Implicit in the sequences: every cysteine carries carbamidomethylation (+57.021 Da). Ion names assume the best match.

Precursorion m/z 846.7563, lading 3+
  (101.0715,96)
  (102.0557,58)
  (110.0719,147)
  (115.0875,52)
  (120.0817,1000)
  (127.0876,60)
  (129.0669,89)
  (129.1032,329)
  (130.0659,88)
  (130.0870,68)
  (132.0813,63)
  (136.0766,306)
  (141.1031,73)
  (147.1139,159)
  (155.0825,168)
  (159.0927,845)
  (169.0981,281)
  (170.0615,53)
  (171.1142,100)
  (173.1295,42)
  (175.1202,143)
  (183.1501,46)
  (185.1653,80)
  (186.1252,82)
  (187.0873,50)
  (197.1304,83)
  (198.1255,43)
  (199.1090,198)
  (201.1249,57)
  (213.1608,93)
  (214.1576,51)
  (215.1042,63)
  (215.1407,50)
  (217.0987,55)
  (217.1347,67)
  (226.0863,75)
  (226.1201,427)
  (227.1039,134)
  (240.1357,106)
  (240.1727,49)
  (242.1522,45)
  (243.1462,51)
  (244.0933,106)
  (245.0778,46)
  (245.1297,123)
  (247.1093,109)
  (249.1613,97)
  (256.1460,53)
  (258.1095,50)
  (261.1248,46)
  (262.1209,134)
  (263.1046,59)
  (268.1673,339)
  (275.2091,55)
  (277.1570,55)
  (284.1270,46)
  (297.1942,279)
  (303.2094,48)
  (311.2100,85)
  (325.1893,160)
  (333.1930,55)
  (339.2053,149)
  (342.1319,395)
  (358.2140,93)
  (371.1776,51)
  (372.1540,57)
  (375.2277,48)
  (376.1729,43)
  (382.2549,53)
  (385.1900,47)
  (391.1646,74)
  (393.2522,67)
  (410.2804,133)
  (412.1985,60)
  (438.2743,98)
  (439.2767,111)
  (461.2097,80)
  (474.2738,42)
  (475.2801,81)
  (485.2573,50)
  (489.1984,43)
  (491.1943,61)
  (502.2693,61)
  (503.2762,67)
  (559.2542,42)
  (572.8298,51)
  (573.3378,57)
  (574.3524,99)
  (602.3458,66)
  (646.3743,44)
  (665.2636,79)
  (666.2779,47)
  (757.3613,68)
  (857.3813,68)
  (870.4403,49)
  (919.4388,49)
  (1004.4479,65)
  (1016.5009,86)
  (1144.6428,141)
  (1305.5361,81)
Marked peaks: 147.1139 (y1) | 275.2091 (y2) | 646.3743 (y5) | 1144.6428 (y10) | 572.8298 (y10²⁺) | 665.2636 (b5) | 129.1032 (y1-H2O) | 130.0870 (y1-NH3) | 247.1093 (a2) | 101.0715 (imm(Q)) | 102.0557 (imm(E)) | 120.0817 (imm(F)) | 136.0766 (imm(Y))
Sequence: (pyro)-QYFNEQLPEDFPAAMKEELKK
Confidence in the match: high, 90%
Runners-up: none
Modified residues: cyclisation to pyroglutamate on the N-terminus | Chemical formula: C116H172N26O36S | Monoisotopic mass: 2537.2148 Da | Precursor error: +12.7 ppm | Cleavages seen: 5 of 20 | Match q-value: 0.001 | Precursor neutral mass: 2537.247 Da | Residues whose order the peaks leave open: Q1-E5, Q6-F11, P12-K16, E17-L19

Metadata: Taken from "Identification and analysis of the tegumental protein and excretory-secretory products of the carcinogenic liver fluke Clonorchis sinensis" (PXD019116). The study covers Rattus norvegicus and Clonorchis sinensis. Proteome characterisation of adult Clonorchis sinensis liver flukes, a carcinogenic parasite, to find excretory-secretory products, tegument proteins and outer surface proteins. Three fractions were each analysed once: 6-h culture supernatant, sequentially extracted tegument, and surface-biotinylated proteins purified by streptavidin. Conditions of this sample: time: adult stage. Protease for the digest: trypsin. Measured on LTQ Orbitrap Elite.